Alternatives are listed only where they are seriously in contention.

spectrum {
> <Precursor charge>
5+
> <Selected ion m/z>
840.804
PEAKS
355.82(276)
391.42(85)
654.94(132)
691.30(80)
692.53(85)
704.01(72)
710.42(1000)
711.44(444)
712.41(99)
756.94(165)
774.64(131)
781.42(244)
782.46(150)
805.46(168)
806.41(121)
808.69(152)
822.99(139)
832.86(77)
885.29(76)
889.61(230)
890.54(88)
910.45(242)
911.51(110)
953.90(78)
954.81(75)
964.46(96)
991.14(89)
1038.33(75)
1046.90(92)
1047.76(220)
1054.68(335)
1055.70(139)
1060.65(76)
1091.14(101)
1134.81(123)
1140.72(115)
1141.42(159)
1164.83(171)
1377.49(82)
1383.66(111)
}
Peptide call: unknown
Observed mass: 4198.984 Da

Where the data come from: Derived from Saccharomyces cerevisiae. Sample details: material: Snf2-GFP affinity purification; extract: GFP nanobody pull-down, in-gel trypsin digest. Peptides were generated by digestion with trypsin. MS instrument: Orbitrap Fusion. MS2 resolution: low (0.5 m/z tolerance).